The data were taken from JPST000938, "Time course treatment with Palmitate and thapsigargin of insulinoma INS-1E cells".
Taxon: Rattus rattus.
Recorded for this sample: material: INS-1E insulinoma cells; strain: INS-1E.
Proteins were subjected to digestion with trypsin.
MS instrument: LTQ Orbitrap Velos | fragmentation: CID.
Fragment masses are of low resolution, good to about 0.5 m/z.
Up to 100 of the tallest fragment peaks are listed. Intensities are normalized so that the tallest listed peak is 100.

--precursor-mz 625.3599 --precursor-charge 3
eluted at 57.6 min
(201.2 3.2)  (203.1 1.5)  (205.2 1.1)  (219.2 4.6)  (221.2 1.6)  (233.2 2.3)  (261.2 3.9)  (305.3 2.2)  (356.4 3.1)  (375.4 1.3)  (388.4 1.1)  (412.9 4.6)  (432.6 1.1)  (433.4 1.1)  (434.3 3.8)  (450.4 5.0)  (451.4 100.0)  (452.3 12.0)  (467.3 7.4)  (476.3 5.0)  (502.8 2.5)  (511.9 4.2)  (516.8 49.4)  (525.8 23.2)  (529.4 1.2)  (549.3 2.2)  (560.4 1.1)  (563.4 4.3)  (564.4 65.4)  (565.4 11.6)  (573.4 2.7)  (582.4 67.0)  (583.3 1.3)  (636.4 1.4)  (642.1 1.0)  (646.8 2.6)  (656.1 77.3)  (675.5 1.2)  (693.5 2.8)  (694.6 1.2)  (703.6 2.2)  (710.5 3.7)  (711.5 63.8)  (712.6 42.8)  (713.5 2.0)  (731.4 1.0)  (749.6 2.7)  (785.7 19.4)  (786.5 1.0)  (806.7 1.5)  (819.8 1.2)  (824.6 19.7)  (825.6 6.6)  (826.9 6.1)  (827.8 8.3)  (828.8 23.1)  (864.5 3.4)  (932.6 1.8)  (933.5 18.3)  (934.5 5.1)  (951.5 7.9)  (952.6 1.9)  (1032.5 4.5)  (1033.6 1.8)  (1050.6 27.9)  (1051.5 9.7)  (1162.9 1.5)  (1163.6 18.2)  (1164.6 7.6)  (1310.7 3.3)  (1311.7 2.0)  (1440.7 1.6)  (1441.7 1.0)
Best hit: [iTRAQ8plex]-EDSLDSVLFLK[iTRAQ8plex] [99%]
Modified residues: an iTRAQ 8-plex tag on the N-terminus and an iTRAQ 8-plex tag on K11
Chemical formula: C71[13C]14H140N18[15N]2O26
Error: -4.2 ppm
Intensity explained: 81%
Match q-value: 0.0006
Observed mass: 1873.058 Da
Order not shown by the fragments: none
Fragment ions: y1 at 451.4, b9(2+) at 656.1, b8(2+) at 582.4, y2 at 564.4, y3 at 711.5, b7-18(2+) at 516.8, b7 at 1050.6, b7(2+) at 525.8, y4 at 824.6, b6-18 at 933.5, b8 at 1163.6, y1 M+1 at 452.3, y2 M+1 at 565.4, b7 M+1 at 1051.5, b6 at 951.5, b8 M+1 at 1164.6, b6-18(2+) at 467.3, y4 M+1 at 825.6, b6-18 M+1 at 934.5, b6(2+) at 476.3, y4(2+) at 412.9, b7-18 at 1032.5, y7(2+) at 563.4, b1 at 434.3, b5 at 864.5, b9 at 1310.7, y3(2+) at 356.4, y3-18 at 693.5, b8-18(2+) at 573.4, b4 at 749.6, b9-18(2+) at 646.8, b10-18(2+) at 703.6, b2 at 549.3, b9 M+1 at 1311.7, b6 M+1 at 952.6, b7-18 M+1 at 1033.6, b3 at 636.4, y3-18 M+1 at 694.6